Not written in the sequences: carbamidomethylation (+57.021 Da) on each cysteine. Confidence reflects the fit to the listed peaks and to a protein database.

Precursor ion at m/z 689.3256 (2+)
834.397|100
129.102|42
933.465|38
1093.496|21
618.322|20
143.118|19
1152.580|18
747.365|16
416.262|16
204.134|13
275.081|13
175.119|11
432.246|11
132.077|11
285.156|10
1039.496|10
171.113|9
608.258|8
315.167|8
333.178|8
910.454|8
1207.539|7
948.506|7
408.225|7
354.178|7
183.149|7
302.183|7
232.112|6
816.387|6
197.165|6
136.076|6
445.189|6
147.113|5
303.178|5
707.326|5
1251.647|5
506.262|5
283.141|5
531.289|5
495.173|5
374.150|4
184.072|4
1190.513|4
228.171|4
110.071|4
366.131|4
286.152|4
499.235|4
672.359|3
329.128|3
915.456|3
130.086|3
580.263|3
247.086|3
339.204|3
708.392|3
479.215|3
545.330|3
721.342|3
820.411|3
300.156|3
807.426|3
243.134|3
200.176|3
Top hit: GLNCVSESDIQR (confidence 99%)
Modifications: only the fixed ones
Formula: C54H92N18O22S
Monoisotopic mass: 1376.6354 Da
Explained intensity: 53%
Order taken from the database: G1-L2
Peak identities:
834.397|100 y7
129.102|42 ?
933.465|38 y8
1093.496|21 y9
618.322|20 y5
143.118|19 a2
1152.580|18 ?
747.365|16 y6
416.262|16 y3
204.134|13 ?
275.081|13 int(NC)
175.119|11 y1
432.246|11 ?
132.077|11 ?
285.156|10 b3
1039.496|10 ?
171.113|9 b2
608.258|8 ?
315.167|8 ?
333.178|8 ?
910.454|8 ?
1207.539|7 y10
948.506|7 ?
408.225|7 ?
354.178|7 ?
183.149|7 ?
302.183|7 ?
232.112|6 ?
816.387|6 y7-H2O
197.165|6 ?
136.076|6 ?
445.189|6 b4
147.113|5 ?
303.178|5 y2
707.326|5 ?
1251.647|5 ?
506.262|5 ?
283.141|5 ?
531.289|5 y4
495.173|5 ?
374.150|4 int(NCV)
184.072|4 ?
1190.513|4 y10-NH3
228.171|4 ?
110.071|4 ?
366.131|4 ?
286.152|4 y2-NH3
499.235|4 ?
672.359|3 ?
329.128|3 ?
915.456|3 y8-H2O
130.086|3 ?
580.263|3 ?
247.086|3 int(NC-CO)
339.204|3 ?
708.392|3 ?
479.215|3 ?
545.330|3 ?
721.342|3 ?
820.411|3 ?
300.156|3 ?
807.426|3 ?
243.134|3 ?
200.176|3 ?

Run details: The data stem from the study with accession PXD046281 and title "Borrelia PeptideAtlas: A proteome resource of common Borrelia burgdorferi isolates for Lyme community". Derived from Borreliella burgdorferi. Recorded for this sample: run type: fraction series; strain: B31-5A4; extract: total proteome, high pH reversed-phase fractionation; fraction: fraction 11.